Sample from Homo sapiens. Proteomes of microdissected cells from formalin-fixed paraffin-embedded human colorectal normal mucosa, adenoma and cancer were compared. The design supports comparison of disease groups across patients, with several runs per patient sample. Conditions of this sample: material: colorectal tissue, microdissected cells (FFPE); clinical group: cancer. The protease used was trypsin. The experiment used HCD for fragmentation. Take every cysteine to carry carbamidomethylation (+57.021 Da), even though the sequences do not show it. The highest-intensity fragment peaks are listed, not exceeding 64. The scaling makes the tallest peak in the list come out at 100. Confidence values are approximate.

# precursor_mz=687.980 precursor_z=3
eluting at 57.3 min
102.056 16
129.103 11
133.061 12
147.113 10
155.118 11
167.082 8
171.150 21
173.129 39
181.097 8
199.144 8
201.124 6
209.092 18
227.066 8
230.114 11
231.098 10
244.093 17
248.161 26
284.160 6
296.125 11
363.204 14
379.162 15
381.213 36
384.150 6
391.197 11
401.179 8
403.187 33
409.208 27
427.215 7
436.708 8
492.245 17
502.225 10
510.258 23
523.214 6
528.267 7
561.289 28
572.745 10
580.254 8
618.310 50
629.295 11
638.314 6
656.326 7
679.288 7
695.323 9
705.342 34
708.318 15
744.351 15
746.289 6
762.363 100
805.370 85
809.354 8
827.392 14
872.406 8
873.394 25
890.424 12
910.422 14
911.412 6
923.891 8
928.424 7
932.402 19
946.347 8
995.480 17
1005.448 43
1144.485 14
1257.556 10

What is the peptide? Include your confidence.
EPSITQGNTEDQGSGPSETK (99%)

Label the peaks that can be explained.
m/z 102.056: a1
m/z 129.103: y1-H2O
m/z 147.113: y1
m/z 173.129: SI-CO internal
m/z 201.124: SI internal
m/z 209.092: b2-H2O
m/z 230.114: TQ internal
m/z 231.098: TE internal
m/z 244.093: DQ internal
m/z 248.161: y2
m/z 296.125: b3-H2O
m/z 401.179: TQGN internal
m/z 409.208: b4-H2O
m/z 427.215: b4
m/z 436.708: y9-H2O++
m/z 510.258: b5-H2O
m/z 528.267: b5
m/z 561.289: y5
m/z 618.310: y6
m/z 638.314: b6-H2O
m/z 656.326: b6
m/z 705.342: y7
m/z 744.351: y8-H2O
m/z 762.363: y8
m/z 809.354: y16-H2O++
m/z 827.392: b8
m/z 872.406: y9-H2O
m/z 873.394: y9-NH3
m/z 890.424: y9
m/z 910.422: b9-H2O
m/z 911.412: b9-NH3
m/z 1005.448: y10

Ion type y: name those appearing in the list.
y1, y2, y5, y6, y7, y8, y9 and y10.

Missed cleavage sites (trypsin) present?
No site was missed.